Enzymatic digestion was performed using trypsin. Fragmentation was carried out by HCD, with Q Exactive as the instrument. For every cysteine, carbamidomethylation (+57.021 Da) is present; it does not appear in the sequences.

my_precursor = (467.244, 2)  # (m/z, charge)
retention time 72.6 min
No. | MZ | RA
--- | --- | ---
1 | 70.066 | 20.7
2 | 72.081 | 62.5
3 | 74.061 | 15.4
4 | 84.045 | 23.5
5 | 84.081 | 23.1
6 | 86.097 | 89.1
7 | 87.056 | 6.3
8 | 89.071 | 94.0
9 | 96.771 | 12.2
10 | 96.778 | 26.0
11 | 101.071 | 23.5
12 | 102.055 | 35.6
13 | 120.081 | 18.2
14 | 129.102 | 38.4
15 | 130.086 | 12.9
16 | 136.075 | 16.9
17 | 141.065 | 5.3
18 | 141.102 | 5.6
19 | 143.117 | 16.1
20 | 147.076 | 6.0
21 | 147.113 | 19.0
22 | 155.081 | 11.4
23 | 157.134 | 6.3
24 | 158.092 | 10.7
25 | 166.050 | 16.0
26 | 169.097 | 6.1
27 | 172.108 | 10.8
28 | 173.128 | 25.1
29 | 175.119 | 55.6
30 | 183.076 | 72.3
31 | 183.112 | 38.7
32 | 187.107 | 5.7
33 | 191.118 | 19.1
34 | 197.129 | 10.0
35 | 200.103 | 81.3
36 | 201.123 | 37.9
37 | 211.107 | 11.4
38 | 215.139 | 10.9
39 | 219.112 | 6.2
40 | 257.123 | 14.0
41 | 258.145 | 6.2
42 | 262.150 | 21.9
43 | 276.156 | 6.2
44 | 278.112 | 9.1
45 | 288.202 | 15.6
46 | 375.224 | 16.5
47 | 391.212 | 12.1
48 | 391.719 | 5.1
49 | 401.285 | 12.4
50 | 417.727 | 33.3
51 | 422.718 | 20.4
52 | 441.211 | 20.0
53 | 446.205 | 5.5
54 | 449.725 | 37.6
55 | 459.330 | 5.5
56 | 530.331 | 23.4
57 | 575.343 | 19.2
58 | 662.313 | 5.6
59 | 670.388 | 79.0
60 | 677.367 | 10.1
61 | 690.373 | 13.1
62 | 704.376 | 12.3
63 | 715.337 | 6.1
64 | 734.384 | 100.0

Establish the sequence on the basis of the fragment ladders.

Neutral precursor mass: 932.473 Da, from m/z 467.244 at charge 2+.

We read the y series from the C-terminus, starting from water plus a proton (19.018):
y1 175.119: +156.101 = R
y2 288.202: +113.083 = L/I
y3 401.285: +113.083 = L/I
y4 530.331: +129.046 = E
y5 677.367: +147.036 = M(+15.99)
y6 734.384: +57.017 = G
MH+ minus the last y ion: 199.10 = a gap that may be A + Q (this step gives no order)

b series from the N-terminal end, starting value H+ (1.007):
b2 200.103: +199.096 = a gap that may be A + Q (this step gives no order)
b3 257.123: +57.020 = G

That gives [gap 199.096]GM(ox)ELLR; these steps do not settle the rest. Leu and Ile weigh the same, so both are written L.

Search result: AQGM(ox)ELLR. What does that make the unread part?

AQ weighs 199.096, for the gap of 199.096.
The whole peptide comes to 932.475 Da, against 932.473 measured.

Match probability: 0.99
Ions assigned:
mz,ion
84.045,immonium E-H2O
86.097,immonium L/I
101.071,immonium Q
102.055,immonium E
158.092,y1-NH3
172.108,a2
175.119,y1
183.076,b2-NH3
200.103,b2
257.123,b3
288.202,y2
401.285,y3
422.718,y7-H2O++
530.331,y4
670.388,y6-CH4SO
677.367,y5
734.384,y6